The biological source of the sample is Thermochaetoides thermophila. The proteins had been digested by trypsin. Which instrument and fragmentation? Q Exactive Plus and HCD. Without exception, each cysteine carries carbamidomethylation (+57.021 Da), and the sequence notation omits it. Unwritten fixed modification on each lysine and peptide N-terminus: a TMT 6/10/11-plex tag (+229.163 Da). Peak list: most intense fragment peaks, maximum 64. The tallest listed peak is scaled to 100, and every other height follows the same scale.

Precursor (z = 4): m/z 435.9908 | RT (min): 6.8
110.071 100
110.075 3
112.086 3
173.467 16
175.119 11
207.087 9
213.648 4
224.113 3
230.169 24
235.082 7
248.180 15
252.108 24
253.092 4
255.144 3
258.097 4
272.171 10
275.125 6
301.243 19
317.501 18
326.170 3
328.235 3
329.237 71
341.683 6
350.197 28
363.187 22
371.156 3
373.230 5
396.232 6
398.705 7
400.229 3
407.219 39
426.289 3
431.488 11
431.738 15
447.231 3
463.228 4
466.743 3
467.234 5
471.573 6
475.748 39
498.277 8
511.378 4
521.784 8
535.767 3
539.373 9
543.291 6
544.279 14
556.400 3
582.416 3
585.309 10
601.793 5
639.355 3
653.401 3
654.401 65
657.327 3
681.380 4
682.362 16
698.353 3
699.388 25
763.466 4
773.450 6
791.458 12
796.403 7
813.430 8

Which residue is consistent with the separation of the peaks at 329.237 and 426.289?
Between the peaks lies a gap of 97.052, matching proline (P), for which the residue mass is 97.053.

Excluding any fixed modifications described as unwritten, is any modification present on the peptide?
Negative.

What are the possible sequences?
1) VPLDHHNPSSRPR (99%)

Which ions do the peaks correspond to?
immonium H: 110.071
immonium R-NH3: 112.086
y_1: 175.119
internal HN-CO: 224.113
intact tag: 230.169
internal HN: 252.108
internal DH: 253.092
y_2-NH3: 255.144
y_2: 272.171
internal HH: 275.125
a_1: 301.243
y_8^3: 317.501
internal PLD: 326.170
b_1: 329.237
y_6-NH3^2: 341.683
y_6^2: 350.197
y_9^3: 363.187
b_5^2: 396.232
y_7-NH3^2: 398.705
y_7^2: 407.219
b_2: 426.289
parent-H2O^4: 431.488
parent-NH3^4: 431.738
internal PLDH: 463.228
y_8-H2O^2: 466.743
y_8-NH3^2: 467.234
y_12^3: 471.573
y_8^2: 475.748
y_4-NH3: 498.277
a_3: 511.378
b_7^2: 521.784
y_9-NH3^2: 535.767
b_3: 539.373
y_9^2: 544.279
y_5-NH3: 585.309
y_10^2: 601.793
b_4: 654.401
y_6-H2O: 681.380
y_6-NH3: 682.362
y_6: 699.388
a_5: 763.466
b_5-H2O: 773.450
b_5: 791.458
y_7-NH3: 796.403
y_7: 813.430

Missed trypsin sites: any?
No, none.